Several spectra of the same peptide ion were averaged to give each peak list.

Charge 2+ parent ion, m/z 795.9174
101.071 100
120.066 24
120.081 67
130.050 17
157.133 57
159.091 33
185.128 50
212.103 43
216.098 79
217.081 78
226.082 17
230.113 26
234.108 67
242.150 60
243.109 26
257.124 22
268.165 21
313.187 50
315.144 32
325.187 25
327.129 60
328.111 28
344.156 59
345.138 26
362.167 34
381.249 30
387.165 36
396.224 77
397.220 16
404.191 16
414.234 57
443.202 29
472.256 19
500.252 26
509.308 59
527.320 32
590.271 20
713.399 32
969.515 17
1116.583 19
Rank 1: ALQTLWQQFLQNT (confident)
Theoretical neutral mass: 1589.8202 Da
Intensity explained: 82%
Bonds covered: 10 of 12
Taxon: Escherichia coli
Ions assigned: imm(Q) at 101.071, y1 at 120.066, imm(F) at 120.081, a2 at 157.133, imm(W) at 159.091, b2 at 185.128, int. QT-H2O at 212.103, y2-H2O at 216.098, y2-NH3 at 217.081, int. QT at 230.113, y2 at 234.108, int. LQ at 242.150, int. QN at 243.109, int. QQ at 257.124, b3 at 313.187, int. WQ at 315.144, y3-H2O at 344.156, y3-NH3 at 345.138, y3 at 362.167, b4-H2O at 396.224, b4-H2O isotope at 397.220, int. QQF at 404.191, b4 at 414.234, int. WQQ at 443.202, b5-H2O at 509.308, b5 at 527.320, int. WQQF at 590.271, b6 at 713.399, b8 at 969.515, b9 at 1116.583

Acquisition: The biological material was derived from Escherichia coli. The experiment used HCD for fragmentation.